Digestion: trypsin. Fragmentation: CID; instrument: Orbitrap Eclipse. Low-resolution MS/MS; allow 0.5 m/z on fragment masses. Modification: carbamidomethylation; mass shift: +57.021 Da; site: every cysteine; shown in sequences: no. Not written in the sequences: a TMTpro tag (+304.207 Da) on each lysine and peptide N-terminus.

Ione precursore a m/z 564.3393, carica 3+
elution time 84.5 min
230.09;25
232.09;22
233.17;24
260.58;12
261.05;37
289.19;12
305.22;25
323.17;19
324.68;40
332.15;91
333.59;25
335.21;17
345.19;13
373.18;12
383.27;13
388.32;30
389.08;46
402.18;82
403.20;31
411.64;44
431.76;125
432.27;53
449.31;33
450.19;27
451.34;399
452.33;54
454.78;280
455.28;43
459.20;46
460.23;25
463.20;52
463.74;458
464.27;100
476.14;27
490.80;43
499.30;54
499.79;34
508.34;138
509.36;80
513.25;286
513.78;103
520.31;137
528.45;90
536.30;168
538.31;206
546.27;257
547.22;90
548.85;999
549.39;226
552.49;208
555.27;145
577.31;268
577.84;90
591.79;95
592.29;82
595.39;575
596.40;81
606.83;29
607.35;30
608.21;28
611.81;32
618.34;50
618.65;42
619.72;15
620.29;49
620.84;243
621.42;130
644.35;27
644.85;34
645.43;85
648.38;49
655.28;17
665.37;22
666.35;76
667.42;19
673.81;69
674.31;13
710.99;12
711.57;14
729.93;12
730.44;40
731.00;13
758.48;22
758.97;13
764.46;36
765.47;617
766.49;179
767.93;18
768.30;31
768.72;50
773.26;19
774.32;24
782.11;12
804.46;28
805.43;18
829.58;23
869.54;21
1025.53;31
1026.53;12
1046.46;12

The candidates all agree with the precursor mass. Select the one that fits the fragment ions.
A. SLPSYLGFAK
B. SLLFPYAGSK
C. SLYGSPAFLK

SLLFPYAGSK, listed as B. Matching the b and y ions to the spectrum gives 2 for A, 10 for B and 3 for C.

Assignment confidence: 99%
Annotated peaks: 451.34 -> y1 | 538.31 -> y2 | 595.39 -> y3 | 666.35 -> y4 | 829.58 -> y5 | 463.74 -> y6++ | 618.34 -> b3 | 765.47 -> b4 | 431.76 -> b5++ | 1025.53 -> b6 | 513.25 -> b6++ | 548.85 -> b7++ | 620.84 -> b9++ | 520.31 -> y2-H2O | 648.38 -> y4-H2O | 454.78 -> y6-H2O++ | 528.45 -> y7-H2O++ | 577.31 -> b8++ or y3-H2O | 452.33 -> y1 13C | 596.40 -> y3 13C | 667.42 -> y4 13C | 766.49 -> b4 13C | 1026.53 -> b6 13C